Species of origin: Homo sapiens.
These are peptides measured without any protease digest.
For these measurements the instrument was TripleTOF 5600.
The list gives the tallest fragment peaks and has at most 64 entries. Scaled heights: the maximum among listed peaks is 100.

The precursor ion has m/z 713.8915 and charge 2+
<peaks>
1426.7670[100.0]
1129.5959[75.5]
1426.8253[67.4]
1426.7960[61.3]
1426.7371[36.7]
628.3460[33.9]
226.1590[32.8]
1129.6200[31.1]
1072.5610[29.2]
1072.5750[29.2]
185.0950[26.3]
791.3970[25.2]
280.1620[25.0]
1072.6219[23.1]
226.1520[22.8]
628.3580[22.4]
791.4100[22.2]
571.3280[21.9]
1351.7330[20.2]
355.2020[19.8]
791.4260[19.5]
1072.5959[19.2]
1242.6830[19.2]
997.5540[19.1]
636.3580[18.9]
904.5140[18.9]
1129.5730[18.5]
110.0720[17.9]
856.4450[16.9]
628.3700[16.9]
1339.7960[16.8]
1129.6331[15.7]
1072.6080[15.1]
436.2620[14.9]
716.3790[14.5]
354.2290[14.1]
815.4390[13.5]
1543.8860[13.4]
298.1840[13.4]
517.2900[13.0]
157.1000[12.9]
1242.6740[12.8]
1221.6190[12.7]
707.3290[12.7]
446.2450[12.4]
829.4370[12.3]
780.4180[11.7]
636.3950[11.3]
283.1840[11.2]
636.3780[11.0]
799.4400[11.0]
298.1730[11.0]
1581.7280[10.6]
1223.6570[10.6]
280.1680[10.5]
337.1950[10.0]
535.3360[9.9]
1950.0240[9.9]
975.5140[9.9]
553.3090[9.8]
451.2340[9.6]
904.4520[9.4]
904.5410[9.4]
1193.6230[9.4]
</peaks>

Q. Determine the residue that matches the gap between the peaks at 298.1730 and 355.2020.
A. The residue matching the gap of 57.0290 is glycine (G), residue mass 57.0215.

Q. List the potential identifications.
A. SPLGPALYGPKAAQG - almost certain

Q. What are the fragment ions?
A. a2 = 157.1000, b2 = 185.0950, b3-H2O = 280.1680, b3 = 298.1730, b4-H2O = 337.1950, b4 = 355.2020, internal PLGPA = 436.2620, internal YGPK = 446.2450, y6 = 571.3280, y7 = 628.3460, b7 = 636.3780, y8 = 791.4100, b8 = 799.4400, b9 = 856.4450, y9 = 904.5140, y10 = 975.5140, y11 = 1072.5750, y12 = 1129.5959, b13 = 1223.6570, y13 = 1242.6830, b14 = 1351.7330, prec = 1426.7670

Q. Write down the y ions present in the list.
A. y6, y7, y8, y9, y10, y11, y12 and y13.

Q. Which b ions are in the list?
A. b2, b3, b4, b7, b8, b9, b13 and b14.

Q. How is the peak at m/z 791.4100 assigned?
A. Peak m/z 791.4100 -> y8: the last 8 residues (YGPKAAQG), charge 1+.